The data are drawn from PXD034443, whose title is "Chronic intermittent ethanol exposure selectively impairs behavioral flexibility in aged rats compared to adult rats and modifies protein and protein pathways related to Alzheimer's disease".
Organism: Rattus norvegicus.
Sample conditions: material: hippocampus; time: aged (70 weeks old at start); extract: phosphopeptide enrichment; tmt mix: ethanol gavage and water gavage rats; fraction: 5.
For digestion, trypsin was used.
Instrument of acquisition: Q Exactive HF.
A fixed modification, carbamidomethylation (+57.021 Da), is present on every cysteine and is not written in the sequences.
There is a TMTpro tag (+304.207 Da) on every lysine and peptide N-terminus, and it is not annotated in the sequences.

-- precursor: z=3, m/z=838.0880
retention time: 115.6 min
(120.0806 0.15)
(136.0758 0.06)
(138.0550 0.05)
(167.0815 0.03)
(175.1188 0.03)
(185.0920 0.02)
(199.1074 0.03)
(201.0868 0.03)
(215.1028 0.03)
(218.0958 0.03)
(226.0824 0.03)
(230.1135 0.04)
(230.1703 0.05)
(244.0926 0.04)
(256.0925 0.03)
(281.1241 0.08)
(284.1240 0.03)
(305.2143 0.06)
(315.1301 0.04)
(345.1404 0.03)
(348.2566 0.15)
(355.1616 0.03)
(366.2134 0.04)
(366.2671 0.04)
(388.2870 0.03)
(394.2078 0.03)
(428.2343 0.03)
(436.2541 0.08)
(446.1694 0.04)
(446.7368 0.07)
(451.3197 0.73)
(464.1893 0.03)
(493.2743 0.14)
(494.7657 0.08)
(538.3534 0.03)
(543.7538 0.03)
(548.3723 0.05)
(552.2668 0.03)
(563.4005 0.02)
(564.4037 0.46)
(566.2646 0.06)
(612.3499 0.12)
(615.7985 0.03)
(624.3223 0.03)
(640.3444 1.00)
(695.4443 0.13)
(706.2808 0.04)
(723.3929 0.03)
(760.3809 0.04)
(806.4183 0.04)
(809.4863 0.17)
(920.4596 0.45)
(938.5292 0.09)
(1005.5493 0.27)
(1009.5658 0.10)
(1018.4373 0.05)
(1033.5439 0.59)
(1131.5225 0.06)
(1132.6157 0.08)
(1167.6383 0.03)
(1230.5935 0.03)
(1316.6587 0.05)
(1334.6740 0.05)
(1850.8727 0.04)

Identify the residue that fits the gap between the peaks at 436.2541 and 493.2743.
gap=57.0202; residue=glycine (G); residue mass=57.0215

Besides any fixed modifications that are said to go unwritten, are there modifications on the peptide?
Yes, the peptide carries phosphorylation on S5.

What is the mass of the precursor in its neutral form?
Applying (m/z − 1.00728) × 3 yields 2511.242 Da.

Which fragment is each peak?
F immonium (120.0806) | internal-AE (201.0868) | internal-VD (215.1028) | internal-EN-H2O (226.0824) | internal-SAA (230.1135) | internal-EN (244.0926) | intact tag (305.2143) | internal-AEN (315.1301) | internal-DSAA (345.1404) | b1 (436.2541) | internal-AENM (446.1694) | y1 (451.3197) | b2 (493.2743) | y2 (564.4037) | a3 (612.3499) | b3 (640.3444) | y3 (695.4443) | internal-PS[Phospho]NIVD (706.2808) | b5-H3PO4 (806.4183) | y4 (809.4863) | b6-H3PO4 (920.4596) | y5 (938.5292) | y6 (1009.5658) | b6 (1018.4373) | b7-H3PO4 (1033.5439) | b7 (1131.5225) | b8-H3PO4 (1132.6157) | y8 (1167.6383) | b8 (1230.5935) | b10-H3PO4 (1334.6740) | b15-H3PO4 (1850.8727)

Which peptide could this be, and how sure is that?
1. MGFPS[Phospho]NIVDSAAENMIK: confident, 99%

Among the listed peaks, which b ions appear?
b1, b2, b3, b6, b7 and b8.

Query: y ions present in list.
y1, y2, y3, y4, y5, y6 and y8.